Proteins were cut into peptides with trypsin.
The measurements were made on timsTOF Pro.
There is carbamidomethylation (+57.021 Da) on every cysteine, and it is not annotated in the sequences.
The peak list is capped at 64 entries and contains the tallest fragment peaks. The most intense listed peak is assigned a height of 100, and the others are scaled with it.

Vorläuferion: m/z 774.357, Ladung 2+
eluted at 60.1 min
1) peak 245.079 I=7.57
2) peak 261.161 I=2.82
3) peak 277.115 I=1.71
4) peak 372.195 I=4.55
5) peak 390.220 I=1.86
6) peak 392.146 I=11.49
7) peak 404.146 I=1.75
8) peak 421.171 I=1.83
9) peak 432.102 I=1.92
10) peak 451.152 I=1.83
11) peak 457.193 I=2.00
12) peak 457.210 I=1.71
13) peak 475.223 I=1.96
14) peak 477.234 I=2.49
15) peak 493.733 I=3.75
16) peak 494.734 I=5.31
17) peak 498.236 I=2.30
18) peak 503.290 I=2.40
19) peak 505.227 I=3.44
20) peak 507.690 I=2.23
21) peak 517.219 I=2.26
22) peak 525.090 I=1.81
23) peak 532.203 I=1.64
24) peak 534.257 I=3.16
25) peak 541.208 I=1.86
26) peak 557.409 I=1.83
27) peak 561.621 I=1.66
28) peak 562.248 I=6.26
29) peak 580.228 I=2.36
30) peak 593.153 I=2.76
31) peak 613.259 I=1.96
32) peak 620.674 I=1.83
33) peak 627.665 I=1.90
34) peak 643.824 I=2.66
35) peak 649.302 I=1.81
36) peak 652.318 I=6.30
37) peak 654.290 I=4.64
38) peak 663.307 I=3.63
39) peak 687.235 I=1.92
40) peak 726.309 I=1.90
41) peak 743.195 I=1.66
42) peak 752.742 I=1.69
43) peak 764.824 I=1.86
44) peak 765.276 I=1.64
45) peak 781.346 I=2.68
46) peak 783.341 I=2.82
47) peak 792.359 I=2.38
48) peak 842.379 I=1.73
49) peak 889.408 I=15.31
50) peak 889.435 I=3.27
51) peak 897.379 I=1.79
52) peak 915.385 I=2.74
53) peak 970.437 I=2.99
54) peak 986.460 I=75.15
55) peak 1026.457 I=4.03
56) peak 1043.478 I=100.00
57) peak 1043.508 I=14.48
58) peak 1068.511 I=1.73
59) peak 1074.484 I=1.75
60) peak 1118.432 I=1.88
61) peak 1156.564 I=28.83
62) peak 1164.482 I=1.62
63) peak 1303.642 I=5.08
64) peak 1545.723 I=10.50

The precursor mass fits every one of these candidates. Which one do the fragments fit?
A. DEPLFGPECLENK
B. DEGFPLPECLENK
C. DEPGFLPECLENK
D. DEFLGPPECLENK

D, DEFLGPPECLENK. How many b and y ions does each candidate match? 8 for A, 8 for B, 8 for C and 15 for D.

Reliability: 99%
Marked peaks: y2 (261.161), y4 (503.290), y5 (663.307), y6 (792.359), y7 (889.408), y8 (986.460), y8++ (493.733), y9 (1043.478), y10 (1156.564), y11 (1303.642), y11++ (652.318), b2 (245.079), b3 (392.146), b4 (505.227), b5 (562.248), y3-H2O (372.195), y9-NH3 (1026.457), a4 (477.234), a5 (534.257), internal ECLE (532.203), internal PPECLE (726.309)